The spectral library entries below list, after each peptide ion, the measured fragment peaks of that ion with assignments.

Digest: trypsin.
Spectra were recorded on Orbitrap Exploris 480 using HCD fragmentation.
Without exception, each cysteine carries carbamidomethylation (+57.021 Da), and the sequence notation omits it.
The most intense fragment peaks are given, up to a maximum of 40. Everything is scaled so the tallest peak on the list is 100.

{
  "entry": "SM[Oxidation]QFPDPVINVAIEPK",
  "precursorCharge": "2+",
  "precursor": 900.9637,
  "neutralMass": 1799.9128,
  "peaks": [[120.081, 7, "imm(F)"], [129.102, 7, "y1-H2O"], [136.039, 8], [136.076, 7], [154.050, 16], [200.038, 7], [210.025, 10], [213.087, 10, "int(PD)"], [231.113, 8], [235.075, 53, "b2"], [244.166, 23, "y2"], [248.140, 18, "int(QF-CO)"], [252.101, 11], [276.134, 10, "int(QF)"], [299.135, 20, "b3-CH4SO"], [355.198, 12, "y3-H2O"], [363.133, 84, "b3"], [409.208, 11, "int(PDPV)"], [446.204, 7, "b4-CH4SO"], [482.206, 20, "a4"], [510.202, 27, "b4"], [522.291, 9, "int(PDPVI)"], [523.329, 7], [557.330, 15, "y5"], [594.362, 7, "int(PVINVA)"], [636.336, 8, "int(PDPVIN)"], [735.403, 13], [770.440, 14, "y7"], [789.414, 7], [806.440, 10], [836.487, 7], [883.527, 12, "y8"], [919.524, 9], [1045.490, 7], [1048.568, 17], [1079.645, 49, "y10"], [1194.673, 8, "y11"], [1291.725, 100, "y12"], [1389.726, 7], [1438.797, 9, "y13"]]
}
How sure: confident, 99%